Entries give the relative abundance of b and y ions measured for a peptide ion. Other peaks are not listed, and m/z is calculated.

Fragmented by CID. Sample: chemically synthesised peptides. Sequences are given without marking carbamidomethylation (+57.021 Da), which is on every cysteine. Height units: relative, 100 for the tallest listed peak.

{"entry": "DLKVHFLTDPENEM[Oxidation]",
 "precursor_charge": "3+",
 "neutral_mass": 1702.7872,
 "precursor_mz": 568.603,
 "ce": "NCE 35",
 "peak_list": {"166.053": [6, "y1"],"179.110": [1, "b3^2"],"229.118": [1, "b2"],"295.096": [7, "y2"],"297.174": [1, "b5^2"],"357.213": [1, "b3"],"370.708": [2, "b6^2"],"409.139": [7, "y3"],"427.250": [5, "b7^2"],"456.282": [1, "b4"],"477.774": [6, "b8^2"],"535.287": [46, "b9^2"],"538.181": [1, "y4"],"583.814": [1, "b10^2"],"593.341": [2, "b5"],"624.764": [1, "y10^2"],"635.234": [7, "y5"],"648.335": [38, "b11^2"],"674.298": [1, "y11^2"],"705.357": [38, "b12^2"],"738.345": [1, "y12^2"],"740.409": [1, "b6"],"750.261": [1, "y6"],"769.878": [100, "b13^2"],"794.887": [1, "y13^2"],"851.309": [1, "y7"],"853.493": [1, "b7"],"954.541": [1, "b8"],"964.393": [1, "y8"],"1069.568": [5, "b9"],"1111.461": [1, "y9"],"1166.620": [1, "b10"],"1295.663": [1, "b11"]}}

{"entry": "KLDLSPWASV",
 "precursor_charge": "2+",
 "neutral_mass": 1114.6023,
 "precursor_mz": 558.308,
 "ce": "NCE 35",
 "peak_list": {"205.118": [36, "y2"],"242.186": [2, "b2"],"276.155": [8, "y3"],"279.168": [1, "b5^2"],"357.213": [4, "b3"],"420.734": [1, "b7^2"],"456.253": [16, "b8^2"],"462.235": [3, "y4"],"470.297": [67, "b4"],"499.769": [100, "b9^2"],"559.287": [1, "y5"],"646.320": [45, "y6"],"654.382": [3, "b6"],"759.404": [3, "y7"],"840.461": [26, "b7"],"874.430": [3, "y8"],"911.499": [95, "b8"],"987.515": [1, "y9"],"998.531": [27, "b9"]}}

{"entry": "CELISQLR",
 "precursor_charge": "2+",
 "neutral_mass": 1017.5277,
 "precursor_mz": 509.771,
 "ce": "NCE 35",
 "peak_list": {"175.119": [3, "y1"],"252.150": [1, "y4^2"],"288.203": [10, "y2"],"290.081": [41, "b2"],"308.692": [1, "y5^2"],"365.235": [1, "y6^2"],"403.165": [85, "b3"],"416.262": [11, "y3"],"429.756": [1, "y7^2"],"503.294": [100, "y4"],"516.249": [5, "b4"],"603.281": [3, "b5"],"616.378": [67, "y5"],"729.462": [77, "y6"],"731.339": [4, "b6"],"844.423": [4, "b7"],"858.504": [1, "y7"]}}

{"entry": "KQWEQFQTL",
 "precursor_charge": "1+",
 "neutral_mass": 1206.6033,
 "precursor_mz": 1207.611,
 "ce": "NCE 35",
 "peak_list": {"361.208": [1, "y3"],"443.240": [8, "b3"],"508.277": [3, "y4"],"572.283": [24, "b4"],"636.335": [8, "y5"],"700.341": [28, "b5"],"765.378": [3, "y6"],"847.410": [72, "b6"],"951.457": [21, "y7"],"975.468": [96, "b7"],"1076.516": [100, "b8"],"1079.516": [13, "y8"]}}

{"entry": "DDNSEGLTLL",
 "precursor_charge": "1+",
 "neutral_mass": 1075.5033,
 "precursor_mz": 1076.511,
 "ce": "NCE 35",
 "peak_list": {"345.104": [1, "b3"],"346.234": [1, "y3"],"432.136": [1, "b4"],"459.318": [1, "y4"],"516.339": [2, "y5"],"561.179": [3, "b5"],"618.200": [2, "b6"],"645.382": [2, "y6"],"731.284": [24, "b7"],"732.414": [4, "y7"],"832.332": [27, "b8"],"846.457": [3, "y8"],"945.416": [100, "b9"],"961.484": [6, "y9"]}}

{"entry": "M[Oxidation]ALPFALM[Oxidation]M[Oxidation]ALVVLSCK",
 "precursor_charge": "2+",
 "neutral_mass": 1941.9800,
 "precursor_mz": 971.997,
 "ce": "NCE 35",
 "peak_list": {"307.143": [2, "y2"],"332.164": [10, "b3"],"394.175": [11, "y3"],"429.217": [1, "b4"],"445.262": [1, "y8^2"],"507.260": [15, "y4"],"576.285": [3, "b5"],"592.298": [1, "y10^2"],"606.328": [20, "y5"],"647.322": [4, "b6"],"684.358": [1, "y12^2"],"705.396": [10, "y6"],"757.893": [1, "y13^2"],"760.406": [6, "b7"],"806.419": [100, "y14^2"],"818.480": [5, "y7"],"862.961": [29, "y15^2"],"889.518": [4, "y8"],"898.480": [2, "y16^2"],"907.442": [5, "b8"],"1036.553": [4, "y9"],"1054.477": [2, "b9"],"1125.514": [3, "b10"],"1183.588": [10, "y10"],"1238.598": [6, "b11"],"1296.672": [8, "y11"],"1337.667": [12, "b12"],"1367.709": [12, "y12"],"1436.735": [11, "b13"],"1514.778": [2, "y13"],"1549.819": [7, "b14"],"1611.831": [41, "y14"],"1636.851": [1, "b15"],"1724.915": [1, "y15"],"1796.882": [1, "b16"]}}

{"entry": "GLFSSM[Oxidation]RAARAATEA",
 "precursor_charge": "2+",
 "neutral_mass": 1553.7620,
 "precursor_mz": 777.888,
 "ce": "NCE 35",
 "peak_list": {"219.098": [1, "y2"],"318.181": [2, "b3"],"320.145": [4, "y3"],"345.182": [1, "y7^2"],"391.182": [1, "y4"],"398.195": [1, "b7^2"],"405.213": [2, "b4"],"433.713": [1, "b8^2"],"458.752": [5, "y9^2"],"462.219": [2, "y5"],"469.232": [2, "b9^2"],"492.245": [2, "b5"],"532.269": [2, "y10^2"],"547.282": [17, "b10^2"],"575.785": [3, "y11^2"],"582.801": [6, "b11^2"],"618.319": [15, "b12^2"],"618.321": [15, "y6"],"619.301": [8, "y12^2"],"668.843": [8, "b13^2"],"689.358": [16, "y7"],"692.836": [11, "y13^2"],"733.364": [100, "b14^2"],"749.378": [4, "y14^2"],"760.395": [46, "y8"],"795.382": [5, "b7"],"866.419": [3, "b8"],"916.496": [3, "y9"],"937.456": [5, "b9"],"1063.531": [1, "y10"],"1093.557": [1, "b10"],"1150.563": [1, "y11"],"1164.594": [1, "b11"],"1235.631": [1, "b12"],"1237.595": [1, "y12"],"1336.679": [1, "b13"]}}